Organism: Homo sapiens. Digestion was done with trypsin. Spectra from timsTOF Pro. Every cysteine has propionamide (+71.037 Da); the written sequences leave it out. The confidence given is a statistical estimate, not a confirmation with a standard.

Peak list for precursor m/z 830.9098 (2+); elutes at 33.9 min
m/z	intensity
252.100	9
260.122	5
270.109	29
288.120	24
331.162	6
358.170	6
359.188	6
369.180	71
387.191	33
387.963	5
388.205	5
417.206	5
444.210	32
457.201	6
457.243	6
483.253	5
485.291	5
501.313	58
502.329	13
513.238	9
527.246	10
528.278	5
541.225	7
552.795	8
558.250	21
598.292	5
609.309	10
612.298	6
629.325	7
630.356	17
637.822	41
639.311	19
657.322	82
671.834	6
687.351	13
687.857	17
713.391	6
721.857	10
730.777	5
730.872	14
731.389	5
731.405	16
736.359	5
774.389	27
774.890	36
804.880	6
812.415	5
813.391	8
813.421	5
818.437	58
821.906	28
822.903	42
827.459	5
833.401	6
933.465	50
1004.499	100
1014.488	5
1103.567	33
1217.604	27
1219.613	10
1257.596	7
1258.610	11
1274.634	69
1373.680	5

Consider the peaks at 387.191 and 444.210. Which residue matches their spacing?
The gap equals 57.019 and corresponds to glycine (G), which has a residue mass of 57.021.

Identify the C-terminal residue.
It is arginine (R).

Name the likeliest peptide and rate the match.
(ac)-ASSVGNVADSTEPTKR
Chance of being right: 99%

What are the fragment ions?
260.122 is a_3, 270.109 is b_3-H2O, 288.120 is b_3, 331.162 is int SSVG, 358.170 is int SVGN, 369.180 is b_4-H2O, 387.191 is b_4, 444.210 is b_5, 501.313 is y_4, 541.225 is b_6-NH3, 558.250 is b_6, 609.309 is y_11²⁺, 629.325 is a_7, 630.356 is y_5, 637.822 is y_12²⁺, 639.311 is b_7-H2O, 657.322 is b_7, 687.351 is y_13²⁺, 687.857 is y_13²⁺ iso1, 713.391 is y_6-H2O, 721.857 is y_14-H2O²⁺, 730.872 is y_14²⁺, 731.405 is y_6, 774.389 is y_15²⁺, 774.890 is y_15²⁺ iso1, 818.437 is y_7, 821.906 is parent-H2O²⁺, 933.465 is y_8, 1004.499 is y_9, 1103.567 is y_10, 1217.604 is y_11, 1257.596 is y_12-NH3, 1258.610 is y_12-NH3 iso1, 1274.634 is y_12

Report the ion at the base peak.
mz=1004.499; ion=y_9; description=the last 9 residues (ADSTEPTKR), charge 1+

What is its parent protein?
UDP-N-acetylglucosamine--peptide N-acetylglucosaminyltransferase 110 kDa subunit (OGT, O15294), residues 2 to 17.

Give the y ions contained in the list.
y4, y5, y6, y7, y8, y9, y10, y11, y12, y13, y14 and y15.

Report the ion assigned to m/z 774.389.
The ion y_15²⁺ accounts for m/z 774.389: the last 15 residues (SSVGNVADSTEPTKR), charge 2+.